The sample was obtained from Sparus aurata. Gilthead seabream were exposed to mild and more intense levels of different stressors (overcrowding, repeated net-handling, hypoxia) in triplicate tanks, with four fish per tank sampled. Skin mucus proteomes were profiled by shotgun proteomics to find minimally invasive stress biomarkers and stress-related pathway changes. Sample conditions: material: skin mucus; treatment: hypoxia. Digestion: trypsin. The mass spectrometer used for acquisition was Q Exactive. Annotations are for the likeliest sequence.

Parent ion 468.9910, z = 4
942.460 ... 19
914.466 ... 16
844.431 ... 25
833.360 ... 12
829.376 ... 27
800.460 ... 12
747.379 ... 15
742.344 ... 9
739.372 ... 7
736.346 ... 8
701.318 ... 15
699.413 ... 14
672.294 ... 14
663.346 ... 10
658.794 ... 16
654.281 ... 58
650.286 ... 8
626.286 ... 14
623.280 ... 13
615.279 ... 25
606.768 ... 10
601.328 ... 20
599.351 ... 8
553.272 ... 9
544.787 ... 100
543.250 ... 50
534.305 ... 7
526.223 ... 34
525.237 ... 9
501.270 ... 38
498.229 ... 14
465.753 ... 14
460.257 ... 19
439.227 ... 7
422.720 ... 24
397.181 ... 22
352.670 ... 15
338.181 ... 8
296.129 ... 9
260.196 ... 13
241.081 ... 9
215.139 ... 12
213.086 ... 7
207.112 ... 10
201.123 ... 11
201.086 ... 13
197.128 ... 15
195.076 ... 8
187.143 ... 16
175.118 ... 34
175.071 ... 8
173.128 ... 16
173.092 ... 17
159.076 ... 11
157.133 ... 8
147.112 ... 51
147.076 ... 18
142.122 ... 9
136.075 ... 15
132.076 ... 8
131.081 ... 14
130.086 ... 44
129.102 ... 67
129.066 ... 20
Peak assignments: y_1 +K at 147.112, y_2 +I at 260.196, y_7++ at 465.753, y_8++ +A at 501.270, y_9++ +S at 544.787, y_10++ +L at 601.328, b_5 at 672.294, y_1-H2O at 129.102, y_1-NH3 at 130.086, b_2-H2O at 241.081, b_3-H2O at 397.181, b_4-H2O at 526.223, b_5-H2O at 654.281, int EREQ at 543.250
Best candidate: EEREQLSAERQEQIK - 90%
Mods: none | Monoisotopic mass: 1871.9337 Da | Matched intensity: 44% | Bonds covered: 6 of 14 | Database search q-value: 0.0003 | From protein: Structural maintenance of chromosomes protein (SMC3, A0A671VZ42) | Precursor neutral mass: 1871.935 Da | Stretches of unproven order: E1-Q5, E9-Q13